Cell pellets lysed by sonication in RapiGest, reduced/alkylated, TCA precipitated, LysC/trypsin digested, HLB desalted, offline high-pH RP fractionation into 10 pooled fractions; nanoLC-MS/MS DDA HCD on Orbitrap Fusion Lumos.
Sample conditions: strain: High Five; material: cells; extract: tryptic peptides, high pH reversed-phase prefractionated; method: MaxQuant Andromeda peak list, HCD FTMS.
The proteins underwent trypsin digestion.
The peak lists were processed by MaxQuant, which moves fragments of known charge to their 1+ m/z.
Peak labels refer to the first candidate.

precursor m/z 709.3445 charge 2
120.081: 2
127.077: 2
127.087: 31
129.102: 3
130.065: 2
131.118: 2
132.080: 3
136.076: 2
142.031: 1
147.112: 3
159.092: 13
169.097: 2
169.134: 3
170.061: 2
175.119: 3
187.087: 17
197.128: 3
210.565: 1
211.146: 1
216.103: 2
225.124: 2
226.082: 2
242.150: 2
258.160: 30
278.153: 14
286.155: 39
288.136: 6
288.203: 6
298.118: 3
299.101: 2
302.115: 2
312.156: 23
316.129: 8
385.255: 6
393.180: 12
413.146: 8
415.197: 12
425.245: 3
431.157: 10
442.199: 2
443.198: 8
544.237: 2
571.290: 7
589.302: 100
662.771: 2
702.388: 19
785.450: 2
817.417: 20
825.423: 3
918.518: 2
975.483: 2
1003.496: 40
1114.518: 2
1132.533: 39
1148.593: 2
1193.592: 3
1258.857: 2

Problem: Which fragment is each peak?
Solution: y5 589.302, y8 1003.496, b2 286.155, y9 1132.533, a2 258.160, internal-PVD 312.156, y7 817.417, y6 702.388, y2 278.153, Imm-W 159.092, b3 415.197, y3 393.180, internal-EWD 431.157, internal-WE 316.129, internal-EWD-H2O 413.146, internal-PVDM 443.198, y5-H2O 571.290, internal-WE-CO 288.136, internal-WE-H2O 298.118, internal-PV-CO 169.134, internal-PV 197.128, y1 147.112, y1-H2O 129.102, y9-H2O 1114.518, internal-EWDI 544.237, internal-WD 302.115

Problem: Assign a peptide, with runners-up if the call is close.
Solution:
  VWEWDIPVDMK, probability 0.99

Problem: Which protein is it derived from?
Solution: Pre-mRNA-processing factor 17 (LOC118268076, A0A9R0D2S2, Spodoptera frugiperda), residues 440 to 450; it is shared, with other genes numbering 1.

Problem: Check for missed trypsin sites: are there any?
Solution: Zero missed sites.

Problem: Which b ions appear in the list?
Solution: b2 and b3.

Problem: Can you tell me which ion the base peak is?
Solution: m/z 589.302 corresponds to y5, i.e. the last 5 residues (PVDMK), charge 1+.